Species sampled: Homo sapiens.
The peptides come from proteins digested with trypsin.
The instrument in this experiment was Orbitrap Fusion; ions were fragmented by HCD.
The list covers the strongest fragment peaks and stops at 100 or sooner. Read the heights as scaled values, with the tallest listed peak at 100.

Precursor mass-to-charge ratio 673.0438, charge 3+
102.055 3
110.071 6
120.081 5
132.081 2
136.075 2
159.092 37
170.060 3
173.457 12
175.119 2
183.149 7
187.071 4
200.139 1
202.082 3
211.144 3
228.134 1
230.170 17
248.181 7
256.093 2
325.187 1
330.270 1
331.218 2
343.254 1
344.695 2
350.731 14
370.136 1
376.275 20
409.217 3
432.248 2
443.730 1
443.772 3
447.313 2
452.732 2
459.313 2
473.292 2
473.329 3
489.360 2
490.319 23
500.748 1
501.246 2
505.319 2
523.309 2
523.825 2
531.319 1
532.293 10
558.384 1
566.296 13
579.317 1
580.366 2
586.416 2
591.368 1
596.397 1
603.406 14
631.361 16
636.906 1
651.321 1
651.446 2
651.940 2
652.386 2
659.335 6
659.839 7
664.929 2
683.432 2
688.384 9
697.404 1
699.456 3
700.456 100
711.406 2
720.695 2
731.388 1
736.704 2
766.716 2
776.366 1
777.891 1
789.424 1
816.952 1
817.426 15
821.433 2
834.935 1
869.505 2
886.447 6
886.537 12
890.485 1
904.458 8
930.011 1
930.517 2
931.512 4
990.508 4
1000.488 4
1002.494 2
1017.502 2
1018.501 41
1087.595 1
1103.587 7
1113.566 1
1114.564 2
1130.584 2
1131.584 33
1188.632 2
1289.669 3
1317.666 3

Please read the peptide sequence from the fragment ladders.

Given a precursor m/z of 673.0438 and a charge of 3+, the neutral mass equals 2016.110 Da.

y fragments, read from the C-terminus, starting with one water and one proton (19.018):
y1 376.275: +357.257 = K(+229.16)
y2 490.319: +114.044 = N
y3 603.406: +113.087 = L/I
y4 700.456: +97.050 = P
y5 886.537: +186.081 = W
The whole peptide (MH+) lies 1130.58 above the last y ion, matching residues left unassigned

Take a proton (1.007) as the start and read the b series from the N-terminus:
b1 331.218: +330.211 = T with the terminal +229.16
b3 532.293: +201.075 = possibly N + S (order not shown)
b4 631.361: +99.068 = V
b5 688.384: +57.023 = G
b6 817.426: +129.042 = E
b7 904.458: +87.032 = S
b8 1018.501: +114.043 = N
b9 1131.584: +113.083 = L/I
b10 1317.666: +186.082 = W

From these steps alone: [TMT6plex]-T{201.075}VGESNLWPLNK[TMT6plex]. Read L as L or I.

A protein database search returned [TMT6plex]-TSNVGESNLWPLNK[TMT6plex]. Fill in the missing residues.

SN accounts for the 201.075 gap (calc. 201.075).
The peptide's calculated mass is 2016.105 Da.

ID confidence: 99%
Ion assignments:
  376.275 y1
  490.319 y2
  603.406 y3
  700.456 y4
  350.731 y4²⁺
  886.537 y5
  443.772 y5²⁺
  331.218 b1
  532.293 b3
  631.361 b4
  688.384 b5
  817.426 b6
  904.458 b7
  1018.501 b8
  1131.584 b9
  1317.666 b10
  473.292 y2-NH3
  683.432 y4-NH3
  869.505 y5-NH3
  886.447 b7-H2O
  1000.488 b8-H2O
  1113.566 b9-H2O
  1114.564 b9-NH3
  990.508 a8
  1103.587 a9
  1289.669 a10
  183.149 internal-PL-CO
  187.071 internal-GE
  200.139 internal-NL-CO
  202.082 internal-SN
  211.144 internal-PL
  228.134 internal-NL
  325.187 internal-PLN
  501.246 internal-SNLW
  102.055 imm(E)
  159.092 imm(W)
  230.170 cleaved tag